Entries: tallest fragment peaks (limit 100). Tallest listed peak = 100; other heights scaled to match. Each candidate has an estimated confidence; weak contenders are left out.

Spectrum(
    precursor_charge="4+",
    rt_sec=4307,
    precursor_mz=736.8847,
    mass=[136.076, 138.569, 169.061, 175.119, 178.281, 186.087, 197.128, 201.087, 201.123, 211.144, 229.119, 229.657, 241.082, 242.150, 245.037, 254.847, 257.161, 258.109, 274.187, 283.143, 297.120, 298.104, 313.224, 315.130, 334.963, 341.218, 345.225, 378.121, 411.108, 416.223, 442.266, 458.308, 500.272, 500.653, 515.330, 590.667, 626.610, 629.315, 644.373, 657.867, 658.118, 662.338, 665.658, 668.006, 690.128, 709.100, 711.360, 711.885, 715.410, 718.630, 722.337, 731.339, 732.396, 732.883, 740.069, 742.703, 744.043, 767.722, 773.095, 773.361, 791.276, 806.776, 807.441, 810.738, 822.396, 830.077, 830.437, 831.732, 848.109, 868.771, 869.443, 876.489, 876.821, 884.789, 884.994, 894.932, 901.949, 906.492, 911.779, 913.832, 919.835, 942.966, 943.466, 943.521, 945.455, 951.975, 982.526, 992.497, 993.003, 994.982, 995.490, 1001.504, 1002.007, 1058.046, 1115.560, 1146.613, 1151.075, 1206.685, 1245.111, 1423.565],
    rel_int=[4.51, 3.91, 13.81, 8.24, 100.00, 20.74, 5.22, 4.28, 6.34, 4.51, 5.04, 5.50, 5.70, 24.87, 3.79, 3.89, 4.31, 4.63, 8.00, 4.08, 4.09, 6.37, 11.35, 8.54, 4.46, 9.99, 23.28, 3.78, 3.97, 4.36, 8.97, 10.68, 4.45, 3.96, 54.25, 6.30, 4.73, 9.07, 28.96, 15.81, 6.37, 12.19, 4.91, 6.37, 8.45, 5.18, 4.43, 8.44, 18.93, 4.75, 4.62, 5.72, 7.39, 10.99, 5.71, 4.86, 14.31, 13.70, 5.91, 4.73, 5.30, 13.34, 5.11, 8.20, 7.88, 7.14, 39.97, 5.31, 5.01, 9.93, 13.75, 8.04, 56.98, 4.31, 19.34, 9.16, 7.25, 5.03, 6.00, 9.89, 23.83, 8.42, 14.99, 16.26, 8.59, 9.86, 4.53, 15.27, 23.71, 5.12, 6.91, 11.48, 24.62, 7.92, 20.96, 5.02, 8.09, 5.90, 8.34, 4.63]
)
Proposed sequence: AGLVTFNLDDVHPHDVATVLDAEGIAVR
Estimated probability: 90%
Modifications: none | Elemental formula: C130H206N36O42 | Monoisotopic mass: 2943.5090 Da | Precursor mass error: +0.2 ppm | Explained intensity: 43% | Cleavages seen: 13 of 27 | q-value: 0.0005 | Protein: Cysteine desulfurase SufS (sufS, O32164) | Location: 329-356 | Taxon: Bacillus subtilis | Observed mass: 2943.510 Da | Residues whose order the peaks leave open: A1-L3, F6-T18
Peak annotations:
175.12 y1
274.19 y2
345.23 y3
458.31 y4
229.66 y4²⁺
515.33 y5
644.37 y6
715.41 y7
830.44 y8
943.52 y9
868.77 y24³⁺
242.15 b3
341.22 b4
442.27 b5
951.98 b18²⁺
1001.50 b19²⁺
668.01 b19³⁺
1058.05 b20²⁺
1115.56 b21²⁺
744.04 b21³⁺
1151.08 b22²⁺
767.72 b22³⁺
810.74 b23³⁺
257.16 y2-NH3
942.97 b18-H2O²⁺
943.47 b18-NH3²⁺
992.50 b19-H2O²⁺
313.22 a4
258.11 internal-AEG
993.00 b19-H2O²⁺ iso1
1002.01 b19²⁺ iso1

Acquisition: The sample was sourced from Bacillus subtilis subsp. subtilis str. 168. Sample details: strain: 168; material: cells, soluble proteome; treatment: in-cell crosslinking with DSSO; extract: crosslinked peptides enriched by cation exchange and size exclusion chromatography. Peptides were generated by digestion with trypsin. MS used: Orbitrap Fusion Lumos.